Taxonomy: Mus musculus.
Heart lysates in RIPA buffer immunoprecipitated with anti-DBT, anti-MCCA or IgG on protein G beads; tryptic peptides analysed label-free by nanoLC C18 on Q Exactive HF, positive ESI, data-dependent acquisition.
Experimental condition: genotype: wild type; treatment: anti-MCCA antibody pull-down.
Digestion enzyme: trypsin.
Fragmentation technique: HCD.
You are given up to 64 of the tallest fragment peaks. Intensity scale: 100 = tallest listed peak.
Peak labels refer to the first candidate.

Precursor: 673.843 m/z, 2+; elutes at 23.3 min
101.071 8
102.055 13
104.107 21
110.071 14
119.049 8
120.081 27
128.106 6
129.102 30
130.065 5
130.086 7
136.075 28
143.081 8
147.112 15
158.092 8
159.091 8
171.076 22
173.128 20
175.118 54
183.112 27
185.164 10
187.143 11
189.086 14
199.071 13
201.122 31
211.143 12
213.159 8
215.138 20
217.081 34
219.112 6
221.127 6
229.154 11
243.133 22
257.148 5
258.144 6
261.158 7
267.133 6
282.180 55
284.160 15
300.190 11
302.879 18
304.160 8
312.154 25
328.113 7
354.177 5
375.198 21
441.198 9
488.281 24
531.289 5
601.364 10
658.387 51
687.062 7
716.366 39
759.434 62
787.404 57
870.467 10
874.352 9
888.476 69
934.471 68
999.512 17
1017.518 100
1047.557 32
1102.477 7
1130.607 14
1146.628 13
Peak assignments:
ion	m/z
immonium E	102.055
y1-NH3	158.092
y1	175.118
int TI-CO	187.143
a2	189.086
b2-H2O	199.071
int TI	215.138
b2	217.081
int IE	243.133
y2	304.160
b3-H2O	312.154
y3	375.198
b4-H2O	441.198
y4	488.281
y5	601.364
y6	658.387
y7	759.434
y8-H2O	870.467
y8	888.476
y9-H2O	999.512
y9	1017.518
y10	1130.607
Putative IDs:
#1 N[Deamidated]TIEETGILAER (prob. 98%)
Monoisotopic mass: 1345.6725 Da; Matched intensity: 46%; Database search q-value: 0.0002; Source protein: Laminin subunit gamma-1 (Lamc1, P02468); Taxon: Mus musculus; Observed mass: 1345.671 Da; Residues whose order the peaks leave open: N1-T2